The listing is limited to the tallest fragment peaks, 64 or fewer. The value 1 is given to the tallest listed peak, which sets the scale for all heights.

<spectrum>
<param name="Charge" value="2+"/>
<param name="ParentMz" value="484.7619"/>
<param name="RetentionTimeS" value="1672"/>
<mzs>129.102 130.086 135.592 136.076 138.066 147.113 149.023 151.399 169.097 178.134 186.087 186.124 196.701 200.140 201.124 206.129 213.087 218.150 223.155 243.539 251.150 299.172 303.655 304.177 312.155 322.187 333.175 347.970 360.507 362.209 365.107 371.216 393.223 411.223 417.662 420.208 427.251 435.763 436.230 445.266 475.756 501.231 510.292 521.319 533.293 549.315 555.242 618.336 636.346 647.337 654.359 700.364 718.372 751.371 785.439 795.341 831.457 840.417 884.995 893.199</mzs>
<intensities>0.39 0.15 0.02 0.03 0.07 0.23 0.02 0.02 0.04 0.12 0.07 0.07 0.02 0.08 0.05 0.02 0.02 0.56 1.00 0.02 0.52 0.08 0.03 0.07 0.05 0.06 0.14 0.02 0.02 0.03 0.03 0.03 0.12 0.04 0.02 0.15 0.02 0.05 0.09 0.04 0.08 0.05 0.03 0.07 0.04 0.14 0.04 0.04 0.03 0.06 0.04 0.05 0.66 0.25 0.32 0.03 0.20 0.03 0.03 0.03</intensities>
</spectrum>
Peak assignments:
129.102,y1-H2O
130.086,y1-NH3
147.113,y1
186.087,internal AN
200.140,y2-H2O
201.124,y2-NH3
218.150,y2
223.155,a2
251.150,b2
299.172,internal IAN
304.177,b3-H2O
322.187,b3
333.175,y3
420.208,y4
436.230,b4
475.756,parent-H2O^2
521.319,a5
533.293,y5
549.315,b5
618.336,b6-H2O
636.346,b6
647.337,y6
700.364,y7-H2O
718.372,y7
751.371,b7
831.457,y8
Candidate sequences: {"HIANISN[Deamidated]AK": 0.99}
Mods: deamidation on N7; Theoretical neutral mass: 967.5087 Da; Error: +0.6 ppm; Share of listed intensity explained: 77%; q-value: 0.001; Protein match: Enolase 1 (ENO1, P30575); Protein positions: 134-142; Species: Candida albicans; Precursor neutral mass: 967.509 Da

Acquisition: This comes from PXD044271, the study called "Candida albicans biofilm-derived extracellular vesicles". The specimen is from Candida albicans. Recorded for this sample: strain: SC5314; material: biofilm-derived extracellular vesicles; medium: RPMI 1640 with HEPES; time: 48 h biofilm growth. The peptides result from digestion with trypsin. Acquisition instrument: Q Exactive HF.